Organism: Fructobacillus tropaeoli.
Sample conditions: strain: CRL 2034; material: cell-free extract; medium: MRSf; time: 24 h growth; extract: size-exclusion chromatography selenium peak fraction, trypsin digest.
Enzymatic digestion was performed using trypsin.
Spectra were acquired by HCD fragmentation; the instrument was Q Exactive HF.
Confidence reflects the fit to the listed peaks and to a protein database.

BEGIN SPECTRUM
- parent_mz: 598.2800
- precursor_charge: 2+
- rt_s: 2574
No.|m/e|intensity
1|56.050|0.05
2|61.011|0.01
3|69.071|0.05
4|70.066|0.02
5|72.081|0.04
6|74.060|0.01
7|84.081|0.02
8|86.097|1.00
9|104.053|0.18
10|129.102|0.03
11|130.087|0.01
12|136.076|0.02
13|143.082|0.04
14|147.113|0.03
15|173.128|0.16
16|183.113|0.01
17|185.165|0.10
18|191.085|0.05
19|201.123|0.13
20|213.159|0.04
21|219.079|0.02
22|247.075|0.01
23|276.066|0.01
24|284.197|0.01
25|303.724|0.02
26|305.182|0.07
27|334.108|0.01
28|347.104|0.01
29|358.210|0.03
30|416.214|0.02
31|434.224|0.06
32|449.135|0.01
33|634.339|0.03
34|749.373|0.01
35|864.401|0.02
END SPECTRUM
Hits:
1. ISMDDSIEGTK [99%]
Mods: none
Mass error: +1.4 ppm
Matched intensity: 81%
Bonds covered: 7 of 10
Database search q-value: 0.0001
From protein: Pyruvate kinase (FTRO_0020520, A0A3F3GXP2)
Taxon: Fructobacillus tropaeoli
Observed mass: 1194.545 Da
Order not fixed by the main ion series: I1-S2, S6-I7, G9-T10
Peak assignments: 74.060 [imm(T)]; 84.081 [imm(K-NH3)]; 86.097 [imm(L/I)]; 104.053 [imm(M)]; 129.102 [y1-H2O]; 130.087 [y1-NH3]; 147.113 [y1]; 173.128 [a2]; 183.113 [b2-H2O]; 191.085 [internal SM-CO]; 201.123 [b2]; 219.079 [internal SM]; 247.075 [internal MD]; 305.182 [y3]; 334.108 [internal SMD]; 416.214 [y4-H2O]; 434.224 [y4]; 449.135 [internal SMDD]; 634.339 [y6]; 749.373 [y7]; 864.401 [y8]